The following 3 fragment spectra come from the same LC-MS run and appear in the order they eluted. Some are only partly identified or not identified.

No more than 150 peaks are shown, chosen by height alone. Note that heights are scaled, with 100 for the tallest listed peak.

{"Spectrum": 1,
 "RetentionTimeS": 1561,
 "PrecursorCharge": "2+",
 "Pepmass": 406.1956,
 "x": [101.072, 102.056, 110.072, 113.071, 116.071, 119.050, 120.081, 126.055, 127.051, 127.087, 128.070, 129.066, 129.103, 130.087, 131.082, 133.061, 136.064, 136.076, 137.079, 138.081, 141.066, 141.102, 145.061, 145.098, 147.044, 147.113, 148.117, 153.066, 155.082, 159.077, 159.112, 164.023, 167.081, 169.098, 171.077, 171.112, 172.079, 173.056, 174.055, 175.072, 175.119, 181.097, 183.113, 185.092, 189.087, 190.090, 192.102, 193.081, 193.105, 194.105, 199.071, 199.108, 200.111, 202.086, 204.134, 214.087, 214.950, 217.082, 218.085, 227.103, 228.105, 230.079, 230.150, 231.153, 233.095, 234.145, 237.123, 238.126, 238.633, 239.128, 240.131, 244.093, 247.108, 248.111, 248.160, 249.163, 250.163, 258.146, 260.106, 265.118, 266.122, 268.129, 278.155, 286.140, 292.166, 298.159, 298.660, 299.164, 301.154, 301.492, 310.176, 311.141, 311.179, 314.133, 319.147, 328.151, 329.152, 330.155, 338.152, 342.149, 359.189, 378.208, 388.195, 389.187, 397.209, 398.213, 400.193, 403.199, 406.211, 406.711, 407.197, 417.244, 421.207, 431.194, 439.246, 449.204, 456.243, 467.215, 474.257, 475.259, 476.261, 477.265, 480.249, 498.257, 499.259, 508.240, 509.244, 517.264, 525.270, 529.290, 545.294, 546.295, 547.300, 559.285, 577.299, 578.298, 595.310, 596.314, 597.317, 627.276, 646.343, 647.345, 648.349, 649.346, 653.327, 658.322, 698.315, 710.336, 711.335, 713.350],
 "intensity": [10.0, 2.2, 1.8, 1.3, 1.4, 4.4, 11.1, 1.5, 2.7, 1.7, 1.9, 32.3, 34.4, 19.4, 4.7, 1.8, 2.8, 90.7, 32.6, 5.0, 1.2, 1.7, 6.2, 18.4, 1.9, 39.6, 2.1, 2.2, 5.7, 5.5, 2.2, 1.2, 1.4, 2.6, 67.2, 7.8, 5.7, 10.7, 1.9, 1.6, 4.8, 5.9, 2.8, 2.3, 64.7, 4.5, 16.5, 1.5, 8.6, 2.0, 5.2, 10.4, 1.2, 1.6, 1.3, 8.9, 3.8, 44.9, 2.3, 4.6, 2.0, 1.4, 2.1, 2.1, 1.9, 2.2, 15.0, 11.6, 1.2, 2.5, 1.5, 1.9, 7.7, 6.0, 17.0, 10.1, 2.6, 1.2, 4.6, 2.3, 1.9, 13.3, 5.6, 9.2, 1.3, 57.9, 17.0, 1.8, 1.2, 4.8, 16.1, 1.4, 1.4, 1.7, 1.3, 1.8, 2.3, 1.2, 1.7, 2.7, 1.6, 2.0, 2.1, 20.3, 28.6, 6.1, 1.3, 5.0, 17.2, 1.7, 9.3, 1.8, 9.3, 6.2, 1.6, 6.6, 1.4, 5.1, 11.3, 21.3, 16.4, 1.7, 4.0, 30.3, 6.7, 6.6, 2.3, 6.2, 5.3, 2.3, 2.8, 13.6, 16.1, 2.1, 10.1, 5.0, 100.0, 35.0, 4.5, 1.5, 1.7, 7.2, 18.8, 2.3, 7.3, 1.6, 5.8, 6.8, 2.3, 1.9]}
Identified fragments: y1+ at 147.113 | y2+ at 310.176 | y3+ at 397.209 | y4+ at 498.257 | y5+ at 595.310 | y5++ at 298.159 | y6+ at 710.336 | b2+ at 217.082 | b3+ at 314.133 | y1-H2O+ at 129.103 | y1-NH3+ at 130.087 | y2-H2O+ at 292.166 | y4-H2O+ at 480.249 | y5-H2O+ at 577.299 | b2-H2O+ at 199.071 | a2+ at 189.087 | a3+ at 286.140 | int. PT-CO at 171.112 | int. PT-H2O at 181.097 | int. PT at 199.108 | int. PTSY at 449.204 | Y immonium at 136.076 | y1+ 13C at 148.117 | a2+ 13C at 190.090 | int. PT 13C at 200.111 | b2+ 13C at 218.085 | y5++ 13C at 298.660 | y5++ 13C2 at 299.164 | y2+ 13C at 311.179 | y3+ 13C at 398.213 | y4+ 13C at 499.259 | y5-H2O+ 13C at 578.298 | y5+ 13C at 596.314 | y5+ 13C2 at 597.317 | y6+ 13C at 711.335
First choice: TDPTSYK
Est. probability: 0.95

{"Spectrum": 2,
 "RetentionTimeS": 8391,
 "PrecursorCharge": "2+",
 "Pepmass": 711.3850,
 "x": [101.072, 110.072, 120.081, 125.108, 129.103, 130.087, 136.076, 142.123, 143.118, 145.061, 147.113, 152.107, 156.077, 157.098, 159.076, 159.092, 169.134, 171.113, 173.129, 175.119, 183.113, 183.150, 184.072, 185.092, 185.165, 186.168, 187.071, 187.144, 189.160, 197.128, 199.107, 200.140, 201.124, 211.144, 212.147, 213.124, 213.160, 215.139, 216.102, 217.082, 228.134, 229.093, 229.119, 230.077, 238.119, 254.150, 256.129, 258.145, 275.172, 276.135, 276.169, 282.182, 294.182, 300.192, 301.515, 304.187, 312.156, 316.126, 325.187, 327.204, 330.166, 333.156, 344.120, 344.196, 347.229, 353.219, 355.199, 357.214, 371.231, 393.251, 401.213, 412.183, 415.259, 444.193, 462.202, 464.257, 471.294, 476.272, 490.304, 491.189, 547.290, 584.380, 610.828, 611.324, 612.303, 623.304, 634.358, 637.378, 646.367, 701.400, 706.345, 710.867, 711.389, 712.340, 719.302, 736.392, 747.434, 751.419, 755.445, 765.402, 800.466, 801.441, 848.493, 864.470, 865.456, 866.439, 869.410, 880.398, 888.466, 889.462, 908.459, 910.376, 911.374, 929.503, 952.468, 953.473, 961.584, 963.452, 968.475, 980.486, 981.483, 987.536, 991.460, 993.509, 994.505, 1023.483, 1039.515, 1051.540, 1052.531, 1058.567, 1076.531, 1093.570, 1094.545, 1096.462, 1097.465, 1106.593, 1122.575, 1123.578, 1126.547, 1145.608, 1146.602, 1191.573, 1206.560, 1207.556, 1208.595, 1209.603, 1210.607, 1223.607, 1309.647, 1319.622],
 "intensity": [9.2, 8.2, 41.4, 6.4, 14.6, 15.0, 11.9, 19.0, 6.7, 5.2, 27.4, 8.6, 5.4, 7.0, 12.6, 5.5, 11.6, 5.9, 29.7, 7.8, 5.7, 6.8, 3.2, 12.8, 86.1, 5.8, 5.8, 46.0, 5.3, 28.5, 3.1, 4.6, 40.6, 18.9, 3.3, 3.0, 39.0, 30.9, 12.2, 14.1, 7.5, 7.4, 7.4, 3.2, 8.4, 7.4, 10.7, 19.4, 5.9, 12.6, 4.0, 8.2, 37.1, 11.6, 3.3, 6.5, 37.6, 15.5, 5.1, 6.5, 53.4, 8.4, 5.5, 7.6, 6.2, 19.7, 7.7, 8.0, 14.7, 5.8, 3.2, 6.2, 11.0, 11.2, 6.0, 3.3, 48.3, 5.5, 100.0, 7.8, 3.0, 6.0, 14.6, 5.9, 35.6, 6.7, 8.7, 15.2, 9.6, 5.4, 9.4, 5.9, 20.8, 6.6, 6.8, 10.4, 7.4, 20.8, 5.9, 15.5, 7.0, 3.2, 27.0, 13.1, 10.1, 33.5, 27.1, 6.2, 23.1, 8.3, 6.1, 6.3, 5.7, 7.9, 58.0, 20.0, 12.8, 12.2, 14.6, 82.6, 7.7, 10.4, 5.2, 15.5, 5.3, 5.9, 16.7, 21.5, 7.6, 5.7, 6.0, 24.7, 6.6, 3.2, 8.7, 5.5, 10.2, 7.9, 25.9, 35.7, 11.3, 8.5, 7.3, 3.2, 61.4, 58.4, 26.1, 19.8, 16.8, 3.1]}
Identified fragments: y1+ at 147.113 | y3+ at 347.229 | y4+ at 476.272 | y5+ at 623.304 | y6+ at 736.392 | y8+ at 952.468 | y9+ at 1051.540 | y10+ at 1122.575 | b2+ at 213.160 | b3+ at 300.192 | b4+ at 371.231 | y1-H2O+ at 129.103 | y1-NH3+ at 130.087 | y7-CH4SO+ at 801.441 | y8-CH4SO+ at 888.466 | y9-CH4SO+ at 987.536 | y11-CH4SO+ at 1145.608 | b3-H2O+ at 282.182 | b4-H2O+ at 353.219 | a2+ at 185.165 | a2+ 13C at 186.168 | y8-CH4SO+ 13C at 889.462 | y8+ 13C at 953.473 | y10+ 13C at 1123.578 | y11-CH4SO+ 13C at 1146.602
First choice: VISAVSELM(+15.99)ESLK
Est. probability: 0.90

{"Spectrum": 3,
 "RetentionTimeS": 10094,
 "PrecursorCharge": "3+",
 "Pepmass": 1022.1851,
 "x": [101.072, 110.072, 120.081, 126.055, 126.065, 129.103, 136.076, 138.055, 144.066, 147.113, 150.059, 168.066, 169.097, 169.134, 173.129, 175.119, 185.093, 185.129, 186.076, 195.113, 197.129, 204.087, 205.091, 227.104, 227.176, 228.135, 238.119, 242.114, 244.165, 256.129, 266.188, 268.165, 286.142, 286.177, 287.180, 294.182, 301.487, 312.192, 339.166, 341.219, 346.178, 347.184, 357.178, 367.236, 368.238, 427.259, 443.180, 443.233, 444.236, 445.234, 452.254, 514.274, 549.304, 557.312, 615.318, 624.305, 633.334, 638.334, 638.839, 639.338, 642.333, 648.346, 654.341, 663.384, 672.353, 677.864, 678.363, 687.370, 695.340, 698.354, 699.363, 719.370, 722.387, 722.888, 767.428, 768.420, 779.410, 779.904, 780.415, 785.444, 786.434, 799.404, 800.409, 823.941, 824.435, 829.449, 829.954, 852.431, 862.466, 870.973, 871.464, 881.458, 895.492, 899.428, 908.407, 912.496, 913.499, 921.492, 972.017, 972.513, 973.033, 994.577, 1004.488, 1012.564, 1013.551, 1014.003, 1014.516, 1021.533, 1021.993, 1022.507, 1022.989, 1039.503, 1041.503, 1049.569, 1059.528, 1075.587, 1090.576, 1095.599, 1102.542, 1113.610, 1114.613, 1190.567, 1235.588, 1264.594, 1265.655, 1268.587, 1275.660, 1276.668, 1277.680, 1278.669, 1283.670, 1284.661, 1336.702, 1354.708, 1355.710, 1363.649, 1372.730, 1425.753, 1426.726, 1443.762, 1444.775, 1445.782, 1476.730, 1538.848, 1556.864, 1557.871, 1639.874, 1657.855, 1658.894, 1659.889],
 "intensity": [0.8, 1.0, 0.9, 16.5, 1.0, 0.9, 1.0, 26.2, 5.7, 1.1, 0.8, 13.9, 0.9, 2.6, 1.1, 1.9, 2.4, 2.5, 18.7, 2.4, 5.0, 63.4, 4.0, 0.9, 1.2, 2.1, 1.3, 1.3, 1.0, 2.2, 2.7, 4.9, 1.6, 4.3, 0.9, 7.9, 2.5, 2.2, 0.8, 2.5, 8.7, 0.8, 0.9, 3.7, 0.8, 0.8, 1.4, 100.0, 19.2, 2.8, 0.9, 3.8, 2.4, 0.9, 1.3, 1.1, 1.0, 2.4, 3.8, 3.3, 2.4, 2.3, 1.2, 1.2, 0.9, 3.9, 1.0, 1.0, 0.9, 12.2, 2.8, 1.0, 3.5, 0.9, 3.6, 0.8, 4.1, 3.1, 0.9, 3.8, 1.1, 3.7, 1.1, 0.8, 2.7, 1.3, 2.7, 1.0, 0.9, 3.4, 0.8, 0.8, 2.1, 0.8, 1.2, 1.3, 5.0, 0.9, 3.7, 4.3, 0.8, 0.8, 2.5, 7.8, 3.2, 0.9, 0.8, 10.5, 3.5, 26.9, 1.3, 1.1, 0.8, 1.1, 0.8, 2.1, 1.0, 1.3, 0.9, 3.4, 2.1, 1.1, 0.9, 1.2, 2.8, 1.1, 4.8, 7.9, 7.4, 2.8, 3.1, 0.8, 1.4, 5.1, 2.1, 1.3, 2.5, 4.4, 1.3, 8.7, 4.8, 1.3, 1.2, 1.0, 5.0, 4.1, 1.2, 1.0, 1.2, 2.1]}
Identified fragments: nothing assigned
First choice: no confident match
Some peaks fit a peptide that may have been co-isolated: VQLDIIQC(+57.02)ELNAPTQFR, charge 2, m/z 1023.02; its peaks: y1+ at 175.119 | b2+ at 228.135 | b3+ at 341.219 | y5+ at 648.346 | y10+ at 1235.588 | y11+ at 1363.649 | y12+ at 1476.730

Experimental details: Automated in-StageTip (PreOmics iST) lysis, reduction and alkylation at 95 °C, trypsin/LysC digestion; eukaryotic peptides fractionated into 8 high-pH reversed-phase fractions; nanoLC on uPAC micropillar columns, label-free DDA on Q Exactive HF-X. Recorded for this sample: organism: Gallus gallus; fraction: high-pH fraction 7. The digest was prepared with trypsin. MS2 fragmentation method: HCD.